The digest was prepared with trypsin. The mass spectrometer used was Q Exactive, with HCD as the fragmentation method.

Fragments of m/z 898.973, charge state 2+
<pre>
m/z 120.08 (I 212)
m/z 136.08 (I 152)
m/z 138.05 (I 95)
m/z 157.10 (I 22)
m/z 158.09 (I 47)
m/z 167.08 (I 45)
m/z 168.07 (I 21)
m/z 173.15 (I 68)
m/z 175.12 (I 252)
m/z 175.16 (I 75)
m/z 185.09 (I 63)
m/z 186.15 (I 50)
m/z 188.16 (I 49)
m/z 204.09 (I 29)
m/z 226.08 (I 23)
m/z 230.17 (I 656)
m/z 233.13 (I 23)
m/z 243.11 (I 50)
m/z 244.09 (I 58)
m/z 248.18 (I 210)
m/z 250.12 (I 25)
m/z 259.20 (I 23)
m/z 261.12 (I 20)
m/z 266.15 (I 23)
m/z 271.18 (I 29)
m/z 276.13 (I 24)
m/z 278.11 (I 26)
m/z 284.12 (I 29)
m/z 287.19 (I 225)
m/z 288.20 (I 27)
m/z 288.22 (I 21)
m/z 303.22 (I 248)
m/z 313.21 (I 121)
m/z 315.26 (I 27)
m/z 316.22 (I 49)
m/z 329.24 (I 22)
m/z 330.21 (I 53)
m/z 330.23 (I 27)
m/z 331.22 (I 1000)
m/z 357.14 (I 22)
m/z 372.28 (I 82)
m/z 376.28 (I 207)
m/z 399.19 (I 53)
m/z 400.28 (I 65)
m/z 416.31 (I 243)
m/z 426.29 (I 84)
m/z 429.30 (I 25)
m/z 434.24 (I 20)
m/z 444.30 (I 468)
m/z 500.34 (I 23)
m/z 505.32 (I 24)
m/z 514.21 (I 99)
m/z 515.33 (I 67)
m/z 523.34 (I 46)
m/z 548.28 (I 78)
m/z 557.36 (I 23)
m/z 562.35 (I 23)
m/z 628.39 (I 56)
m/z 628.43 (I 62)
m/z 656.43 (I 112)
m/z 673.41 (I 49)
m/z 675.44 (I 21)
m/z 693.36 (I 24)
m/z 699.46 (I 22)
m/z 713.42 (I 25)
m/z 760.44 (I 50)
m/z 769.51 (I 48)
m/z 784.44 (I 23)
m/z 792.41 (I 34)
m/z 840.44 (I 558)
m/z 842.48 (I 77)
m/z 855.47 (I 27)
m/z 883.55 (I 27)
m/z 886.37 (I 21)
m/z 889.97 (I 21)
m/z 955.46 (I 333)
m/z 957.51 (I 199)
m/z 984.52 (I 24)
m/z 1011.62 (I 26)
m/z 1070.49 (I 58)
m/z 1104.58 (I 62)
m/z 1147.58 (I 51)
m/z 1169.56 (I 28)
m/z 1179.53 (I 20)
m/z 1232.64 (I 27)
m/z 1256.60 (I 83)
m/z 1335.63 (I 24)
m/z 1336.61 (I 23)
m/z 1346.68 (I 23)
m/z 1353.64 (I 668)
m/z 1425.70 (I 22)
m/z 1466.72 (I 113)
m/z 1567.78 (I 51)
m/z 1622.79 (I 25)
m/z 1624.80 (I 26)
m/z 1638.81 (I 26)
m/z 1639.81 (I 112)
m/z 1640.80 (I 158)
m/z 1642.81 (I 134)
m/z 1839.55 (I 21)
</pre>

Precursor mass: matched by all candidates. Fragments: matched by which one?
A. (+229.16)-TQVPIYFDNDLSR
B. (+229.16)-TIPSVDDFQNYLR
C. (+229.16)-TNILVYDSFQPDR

B, namely (+229.16)-TIPSVDDFQNYLR.

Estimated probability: 0.99
Explained peaks: y1 = 175.12, y2 = 288.20, y5 = 693.36, y6 = 840.44, y7 = 955.46, y8 = 1070.49, y9 = 1169.56, y10 = 1256.60, y11 = 1353.64, y12 = 1466.72, b1 = 331.22, b2 = 444.30, b4 = 628.39, b6 = 842.48, b7 = 957.51, b8 = 1104.58, b9 = 1232.64, b10 = 1346.68, y1-NH3 = 158.09, y2-NH3 = 271.18, y3-NH3 = 434.24, y4-NH3 = 548.28, y11-H2O = 1335.63, y11-NH3 = 1336.61, b2-H2O = 426.29, b3-H2O = 523.34, a1 = 303.22, a2 = 416.31, precursor-H2O^2 = 889.97, int. PS-CO = 157.10, int. PS-H2O = 167.08, int. PS = 185.09, int. QN = 243.11, int. NY-CO = 250.12, int. FQ = 276.13, int. NY = 278.11, int. PSVD = 399.19, int. PSVDD = 514.21, immonium F = 120.08, immonium Y = 136.08, intact tag = 230.17